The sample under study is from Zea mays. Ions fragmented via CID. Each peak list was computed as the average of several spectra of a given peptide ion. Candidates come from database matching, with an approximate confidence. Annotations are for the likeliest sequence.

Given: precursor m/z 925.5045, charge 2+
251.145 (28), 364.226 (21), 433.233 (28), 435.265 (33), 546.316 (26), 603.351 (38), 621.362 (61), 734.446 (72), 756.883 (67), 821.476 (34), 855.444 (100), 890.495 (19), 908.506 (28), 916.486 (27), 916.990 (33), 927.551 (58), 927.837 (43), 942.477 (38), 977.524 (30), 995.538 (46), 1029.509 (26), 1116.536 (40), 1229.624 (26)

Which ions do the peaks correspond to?
b2 = 251.145, b3 = 364.226, y4 = 433.233, b4 = 435.265, y5 = 546.316, b6-H2O = 603.351, b6 = 621.362, b7 = 734.446, b8 = 821.476, y8 = 855.444, b9-H2O = 890.495, b9 = 908.506, parent-H2O^2+ = 916.486, parent-H2O^2+ 13C = 916.990, y9 = 942.477, b10-H2O = 977.524, b10 = 995.538, y10 = 1029.509, y11 = 1116.536, y12 = 1229.624

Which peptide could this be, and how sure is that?
HILASVLSSSPPDISQAK
Estimated confidence: 0.99

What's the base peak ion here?
What appears at m/z 855.444 is y8, namely the last 8 residues (PPDISQAK), charge 1+.

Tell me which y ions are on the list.
y4, y5, y8, y9, y10, y11 and y12.

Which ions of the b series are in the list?
b2, b3, b4, b6, b7, b8, b9 and b10.